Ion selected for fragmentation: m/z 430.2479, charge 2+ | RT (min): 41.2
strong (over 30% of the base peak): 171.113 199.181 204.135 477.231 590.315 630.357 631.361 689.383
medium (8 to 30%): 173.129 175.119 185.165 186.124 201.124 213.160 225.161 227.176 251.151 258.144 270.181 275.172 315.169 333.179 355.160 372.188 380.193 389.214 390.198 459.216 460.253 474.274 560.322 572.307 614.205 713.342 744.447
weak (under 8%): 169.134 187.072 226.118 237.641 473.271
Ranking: {"AVVLSGEGK": 0.99}
PTMs: none | Molecular formula: C37H66N10O13 | Monoisotopic mass: 858.4811 Da | Bonds covered: 6 of 8 | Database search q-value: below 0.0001 | From protein: Enoyl-CoA hydratase/isomerase family protein (SPO3025, Q5LP27) | Precursor neutral mass: 858.481 Da
Peak identities: b2 171.113, LS-CO internal 173.129, VL-CO internal 185.165, y2-H2O 186.124, GE internal 187.072, LS internal 201.124, y2 204.135, VL internal 213.160, LSG internal 258.144, b3 270.181, y3-H2O 315.169, y3 333.179, y4-H2O 372.188, y4 390.198, y5-H2O 459.216, y5 477.231, y6-H2O 572.307, y6 590.315, y7 689.383

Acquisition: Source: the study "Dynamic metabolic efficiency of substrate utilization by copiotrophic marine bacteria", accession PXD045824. The study covers Alteromonas macleodii and Ruegeria pomeroyi DSS-3. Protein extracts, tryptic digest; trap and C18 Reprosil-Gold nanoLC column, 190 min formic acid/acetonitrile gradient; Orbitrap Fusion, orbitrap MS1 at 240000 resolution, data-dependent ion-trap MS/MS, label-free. Experimental condition: strain: DSS-3; material: cells; medium: acetate. Digested with trypsin. Data acquired on Orbitrap Fusion.